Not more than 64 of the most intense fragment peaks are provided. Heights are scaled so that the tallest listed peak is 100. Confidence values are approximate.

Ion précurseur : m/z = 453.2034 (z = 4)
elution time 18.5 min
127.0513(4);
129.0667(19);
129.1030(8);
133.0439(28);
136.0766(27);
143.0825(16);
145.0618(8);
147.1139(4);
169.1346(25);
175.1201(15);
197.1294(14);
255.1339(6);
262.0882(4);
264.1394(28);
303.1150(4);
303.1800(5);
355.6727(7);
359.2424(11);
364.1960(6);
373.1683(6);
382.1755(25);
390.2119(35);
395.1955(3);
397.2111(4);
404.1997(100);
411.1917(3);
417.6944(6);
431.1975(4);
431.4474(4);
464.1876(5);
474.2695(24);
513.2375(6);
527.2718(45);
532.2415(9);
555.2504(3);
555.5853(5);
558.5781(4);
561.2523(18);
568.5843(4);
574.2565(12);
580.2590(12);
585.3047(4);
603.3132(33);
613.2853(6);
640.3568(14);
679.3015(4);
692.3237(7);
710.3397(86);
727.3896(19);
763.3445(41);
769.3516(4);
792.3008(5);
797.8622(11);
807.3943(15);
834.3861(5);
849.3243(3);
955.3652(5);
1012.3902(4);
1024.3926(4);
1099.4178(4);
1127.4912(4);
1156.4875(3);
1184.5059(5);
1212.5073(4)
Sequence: AGSGC[Carbamidomethyl]DRDTYSLHSQR (confident)
Molecular formula: C71H112N26O28S
Mass error: -0.8 ppm
Intensity explained: 35%
Bonds covered: 10 of 15
Source protein: Calsyntenin-1 (LOC113495942, A0A7E5VQW4)
Position in protein: 291-306
Organism: Trichoplusia ni
Order not fixed by the main ion series: C5-Y10
Explained peaks: b2 = 129.0667; immonium C(cam) = 133.0439; immonium Y = 136.0766; y1 = 175.1201; y4-H2O^2 = 255.1339; y4^2 = 264.1394; y2 = 303.1800; y6^2 = 364.1960; y3 = 390.2119; y12^3 = 513.2375; y4 = 527.2718; y13^3 = 532.2415; y14^3 = 561.2523; y15^3 = 580.2590; y5 = 640.3568; y6 = 727.3896; y12^2 = 769.3516; y13^2 = 797.8622

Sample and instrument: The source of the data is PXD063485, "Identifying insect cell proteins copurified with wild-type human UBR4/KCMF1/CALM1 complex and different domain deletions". Species sampled: Trichoplusia ni. The sample: strain: High Five cells; material: purified recombinant human UBR4/KCMF1/CALM1 complex with copurified insect proteins; extract: HisTrap affinity and size-exclusion purification. Proteins were cut into peptides with trypsin. For these measurements the instrument was Orbitrap Exploris 480 and fragmentation was done by HCD.